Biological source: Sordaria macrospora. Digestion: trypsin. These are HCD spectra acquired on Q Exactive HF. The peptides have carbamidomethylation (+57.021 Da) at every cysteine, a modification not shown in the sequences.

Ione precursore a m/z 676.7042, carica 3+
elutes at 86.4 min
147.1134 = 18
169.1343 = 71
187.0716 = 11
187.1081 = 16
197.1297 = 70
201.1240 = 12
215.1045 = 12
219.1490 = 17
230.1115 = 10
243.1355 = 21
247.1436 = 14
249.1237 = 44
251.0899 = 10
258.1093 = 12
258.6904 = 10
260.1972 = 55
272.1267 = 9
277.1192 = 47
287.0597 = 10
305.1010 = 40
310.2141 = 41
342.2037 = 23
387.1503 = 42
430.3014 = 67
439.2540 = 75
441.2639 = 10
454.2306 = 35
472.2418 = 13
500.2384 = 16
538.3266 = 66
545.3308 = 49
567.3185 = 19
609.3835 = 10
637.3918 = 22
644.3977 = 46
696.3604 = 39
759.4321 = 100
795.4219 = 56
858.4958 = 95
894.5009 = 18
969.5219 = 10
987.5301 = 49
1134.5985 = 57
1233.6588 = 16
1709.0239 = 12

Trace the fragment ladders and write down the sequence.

The 3+ precursor at m/z 676.7042 corresponds to a neutral mass of 2027.091 Da.

Here is the y series, read from the C-terminus and starting from water plus a proton (19.018):
y1 147.1134: +128.0956 = K
y2 260.1972: +113.0838 = L/I
y4 430.3014: +170.1042 = a gap, perhaps A + V, or G + L/I
y5 545.3308: +115.0294 = a mass that would fit D
y6 644.3977: +99.0669 = V
y7 759.4321: +115.0344 = D
y8 858.4958: +99.0637 = V
y9 987.5301: +129.0343 = E
y10 1134.5985: +147.0684 = F
y11 1233.6588: +99.0603 = V
Gap between the last y ion and the whole peptide (MH+): 794.44 = an unread stretch

The b series is read from the N-terminus and starts from a proton (1.007):
b? 258.1093: +257.1020 = a gap, perhaps A + W, or C(+57.02) + P, or E + Q
b? 454.2306: +196.1213 = a gap, perhaps P + V
b? 567.3185: +113.0879 = L/I
b? 696.3604: +129.0419 = E
b? 795.4219: +99.0615 = V
b? 894.5009: +99.0790 = V

Partial sequence: (257.1020 Da)(196.1213 Da)LEVVFEVDV(115.0294 Da)(170.1042 Da)LK. Mass does not tell L from I, so L stands for either.

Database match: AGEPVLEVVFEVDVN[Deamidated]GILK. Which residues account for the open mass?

The gap of 257.1020 is AGE, calculated 257.101.
The gap of 196.1213 is PV, calculated 196.121.
The gap of 115.0294 is N[Deamidated], calculated 115.027.
The gap of 170.1042 is GI, calculated 170.106.
Total: 2027.083 Da calculated, 2027.091 Da from the precursor.

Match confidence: 0.99
Matched peaks:
147.1134  y_1
169.1343  internal-PV-CO
187.0716  internal-GE
187.1081  internal-VD-CO
197.1297  internal-PV
215.1045  internal-VD
219.1490  internal-VF-CO
230.1115  a_3
243.1355  internal-LE
247.1436  internal-VF
249.1237  internal-FE-CO
258.1093  b_3
260.1972  y_2
272.1267  internal-VN[Deamidated]G
277.1192  internal-FE
310.2141  internal-PVL
342.2037  internal-VLE
387.1503  internal-DVN[Deamidated]G
430.3014  y_4
439.2540  internal-EPVL
454.2306  b_5
538.3266  internal-PVLEV
545.3308  y_5
567.3185  b_6
637.3918  internal-PVLEVV
644.3977  y_6
696.3604  b_7
759.4321  y_7
795.4219  b_8
858.4958  y_8
894.5009  b_9
969.5219  y_9-H2O
987.5301  y_9
1134.5985  y_10
1233.6588  y_11